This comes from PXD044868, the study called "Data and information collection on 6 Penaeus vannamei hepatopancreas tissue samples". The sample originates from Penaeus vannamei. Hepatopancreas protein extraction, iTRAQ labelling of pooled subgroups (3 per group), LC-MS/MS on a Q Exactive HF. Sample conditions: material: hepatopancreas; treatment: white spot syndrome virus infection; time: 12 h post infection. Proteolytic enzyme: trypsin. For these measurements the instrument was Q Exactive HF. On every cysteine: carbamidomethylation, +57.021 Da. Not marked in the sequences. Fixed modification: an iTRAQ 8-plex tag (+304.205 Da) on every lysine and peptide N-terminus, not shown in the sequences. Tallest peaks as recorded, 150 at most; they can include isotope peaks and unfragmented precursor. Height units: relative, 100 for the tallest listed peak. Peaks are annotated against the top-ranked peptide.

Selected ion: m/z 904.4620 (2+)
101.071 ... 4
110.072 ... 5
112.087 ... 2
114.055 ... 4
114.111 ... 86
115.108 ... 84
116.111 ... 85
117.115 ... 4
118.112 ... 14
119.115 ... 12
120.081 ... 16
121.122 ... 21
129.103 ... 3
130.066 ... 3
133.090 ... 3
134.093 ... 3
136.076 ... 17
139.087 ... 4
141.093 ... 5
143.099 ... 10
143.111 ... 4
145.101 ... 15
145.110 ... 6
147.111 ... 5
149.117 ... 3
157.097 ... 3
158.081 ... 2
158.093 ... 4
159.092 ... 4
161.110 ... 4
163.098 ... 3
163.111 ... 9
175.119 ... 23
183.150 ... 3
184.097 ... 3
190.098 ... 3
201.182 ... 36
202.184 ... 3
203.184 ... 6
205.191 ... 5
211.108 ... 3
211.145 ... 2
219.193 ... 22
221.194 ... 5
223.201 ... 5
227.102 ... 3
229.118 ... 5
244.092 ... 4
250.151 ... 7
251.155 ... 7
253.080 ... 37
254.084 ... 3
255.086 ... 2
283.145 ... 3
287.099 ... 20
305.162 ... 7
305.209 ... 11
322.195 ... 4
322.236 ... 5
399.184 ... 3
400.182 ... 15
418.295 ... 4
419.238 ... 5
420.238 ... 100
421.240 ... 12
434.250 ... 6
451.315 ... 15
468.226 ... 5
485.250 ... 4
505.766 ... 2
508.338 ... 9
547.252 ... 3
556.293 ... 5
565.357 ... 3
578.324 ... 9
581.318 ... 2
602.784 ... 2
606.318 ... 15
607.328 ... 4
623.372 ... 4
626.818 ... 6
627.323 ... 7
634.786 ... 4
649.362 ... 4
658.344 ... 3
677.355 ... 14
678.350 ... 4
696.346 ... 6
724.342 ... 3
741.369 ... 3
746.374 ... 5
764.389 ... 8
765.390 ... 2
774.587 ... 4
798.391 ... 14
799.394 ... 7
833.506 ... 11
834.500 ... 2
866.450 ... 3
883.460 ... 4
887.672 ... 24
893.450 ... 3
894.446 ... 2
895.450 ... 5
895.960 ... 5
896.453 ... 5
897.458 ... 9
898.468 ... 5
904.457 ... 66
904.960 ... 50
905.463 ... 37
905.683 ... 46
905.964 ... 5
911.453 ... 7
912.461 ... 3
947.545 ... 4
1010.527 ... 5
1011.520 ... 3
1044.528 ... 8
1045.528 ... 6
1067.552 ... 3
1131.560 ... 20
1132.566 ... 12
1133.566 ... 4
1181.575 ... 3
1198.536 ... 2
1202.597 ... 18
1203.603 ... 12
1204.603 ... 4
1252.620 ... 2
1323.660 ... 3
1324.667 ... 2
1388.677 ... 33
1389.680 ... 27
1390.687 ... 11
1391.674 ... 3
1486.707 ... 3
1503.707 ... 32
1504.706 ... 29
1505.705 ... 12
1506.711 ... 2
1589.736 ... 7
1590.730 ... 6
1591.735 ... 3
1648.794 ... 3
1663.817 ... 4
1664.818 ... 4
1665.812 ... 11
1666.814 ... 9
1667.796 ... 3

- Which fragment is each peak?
  b1+	420.24
tag reporter	114.11
tag reporter	116.11
tag reporter	115.11
p++	904.46
p++ iso1	904.96
p++ iso2	905.46
y12+	1388.68
y12+ iso1	1389.68
y1+	175.12
tag reporter	121.12
y10+	1131.56
y11+	1202.60
immonium Y	136.08
b2+	606.32
tag reporter	118.11
y7+	798.39
b3+	677.36
y11+ iso1	1203.60
b1+ iso1	421.24
tag reporter	119.12
y10+ iso1	1132.57
y12+ iso2	1390.69
a2+	578.32
y8+	897.46
y9+	1044.53
b4+	764.39
y5+	627.32
b5+	911.45
y2-NH3+	305.16
y7+ iso1	799.39
y9+ iso1	1045.53
p++ iso3	905.96
b6+	1010.53
p-H2O++ iso2	896.45
b4-H2O+	746.37
y8+ iso1	898.47
p-H2O++ iso1	895.96
y4+	556.29
y3-NH3+	468.23
p-H2O++	895.45
a5+	883.46
immonium W	159.09
y11+ iso2	1204.60
y10+ iso2	1133.57
tag reporter	117.12
a3+	649.36
y3+	485.25
y1-NH3+	158.09
b5-H2O+	893.45
b7+	1067.55
b10+	1323.66
b5+ iso1	912.46
int VG-CO	129.10
int VG	157.10
y6-NH3+	724.34
y6+	741.37
b4+ iso1	765.39
b9+	1252.62
b10+ iso1	1324.67
b5-H2O+ iso1	894.45
immonium R-NH3	112.09

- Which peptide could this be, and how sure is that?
  DWASFVGNAAYFR
Probability correct: 99%

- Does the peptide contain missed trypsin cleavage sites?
  None present.